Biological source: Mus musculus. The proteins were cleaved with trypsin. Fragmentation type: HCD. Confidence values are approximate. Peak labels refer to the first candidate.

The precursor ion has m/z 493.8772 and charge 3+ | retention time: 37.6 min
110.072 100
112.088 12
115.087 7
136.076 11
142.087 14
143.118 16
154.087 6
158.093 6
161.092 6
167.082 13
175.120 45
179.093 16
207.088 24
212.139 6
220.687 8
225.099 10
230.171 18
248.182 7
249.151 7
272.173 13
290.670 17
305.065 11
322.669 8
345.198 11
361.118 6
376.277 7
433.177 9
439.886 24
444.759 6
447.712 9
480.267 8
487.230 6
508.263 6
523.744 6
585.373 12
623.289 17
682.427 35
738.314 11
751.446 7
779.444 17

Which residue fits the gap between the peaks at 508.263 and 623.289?
Gap: 115.026 | Match: aspartate (D) | Residue mass: 115.027

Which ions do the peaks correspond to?
112.088 = Imm-R-NH3, 136.076 = Imm-Y, 158.093 = y1-NH3, 175.120 = y1, 230.171 = whole tag, 249.151 = y4-H3PO4²⁺, 322.669 = y5-H3PO4²⁺, 345.198 = b1, 480.267 = a2, 508.263 = b2, 623.289 = b3, 738.314 = b4

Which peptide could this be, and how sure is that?
[+229.1629]-DYDDM[+15.9949]S[+79.9663]PRR 99%

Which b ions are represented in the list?
b1, b2, b3 and b4.

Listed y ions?
y1.

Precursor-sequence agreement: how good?
Calculated m/z: 493.8761; error: +2.3 ppm.